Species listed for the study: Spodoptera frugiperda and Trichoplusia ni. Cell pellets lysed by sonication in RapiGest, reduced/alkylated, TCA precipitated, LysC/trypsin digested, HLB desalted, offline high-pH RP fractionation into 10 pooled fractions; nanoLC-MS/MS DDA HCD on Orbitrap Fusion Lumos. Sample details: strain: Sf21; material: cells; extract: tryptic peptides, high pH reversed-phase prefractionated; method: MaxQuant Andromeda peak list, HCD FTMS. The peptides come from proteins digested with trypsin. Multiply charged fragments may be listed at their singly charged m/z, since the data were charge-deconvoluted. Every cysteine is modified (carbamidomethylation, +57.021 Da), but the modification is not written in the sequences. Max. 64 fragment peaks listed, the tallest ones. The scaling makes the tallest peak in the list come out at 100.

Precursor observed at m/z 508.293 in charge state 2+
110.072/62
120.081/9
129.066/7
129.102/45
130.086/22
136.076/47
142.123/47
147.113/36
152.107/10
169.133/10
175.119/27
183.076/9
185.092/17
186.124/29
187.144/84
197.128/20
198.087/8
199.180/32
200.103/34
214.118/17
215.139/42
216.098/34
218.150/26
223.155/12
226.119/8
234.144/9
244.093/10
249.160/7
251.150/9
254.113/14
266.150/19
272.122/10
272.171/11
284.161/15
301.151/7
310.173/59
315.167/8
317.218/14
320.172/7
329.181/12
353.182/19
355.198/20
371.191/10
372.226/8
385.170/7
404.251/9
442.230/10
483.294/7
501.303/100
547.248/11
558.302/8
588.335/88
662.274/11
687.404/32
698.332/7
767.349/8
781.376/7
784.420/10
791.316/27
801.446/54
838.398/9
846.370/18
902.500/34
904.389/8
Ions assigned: [(147.11, "y1 +K"), (218.15, "y2 +A"), (317.22, "y3 +V"), (404.25, "y4 +S"), (501.30, "y5 +P"), (588.34, "y6 +S"), (687.40, "y7 +V"), (801.45, "y8 +N"), (902.50, "y9 +T"), (215.14, "b2 +IT"), (329.18, "b3 +N"), (129.10, "y1-H2O"), (130.09, "y1-NH3"), (483.29, "y5-H2O"), (784.42, "y8-NH3"), (197.13, "b2-H2O"), (187.14, "a2"), (185.09, "internal-SP"), (186.12, "internal-NV-CO"), (198.09, "internal-TN-H2O"), (214.12, "internal-NV"), (216.10, "internal-TN"), (254.11, "internal-SPS-H2O"), (266.15, "internal-VSP-H2O"), (272.12, "internal-SPS"), (284.16, "internal-VSP"), (301.15, "internal-NVS"), (315.17, "internal-TNV"), (355.20, "internal-PSVA"), (371.19, "internal-VSPS")]
Proposed peptides:
1. ITNVSPSVAK (confidence 99%)
Mods: none
Theoretical neutral mass: 1014.5710 Da
Explained intensity: 59%
Backbone bonds with an ion: 9 of 9
Measured neutral mass: 1014.571 Da
Order not shown by the fragments: none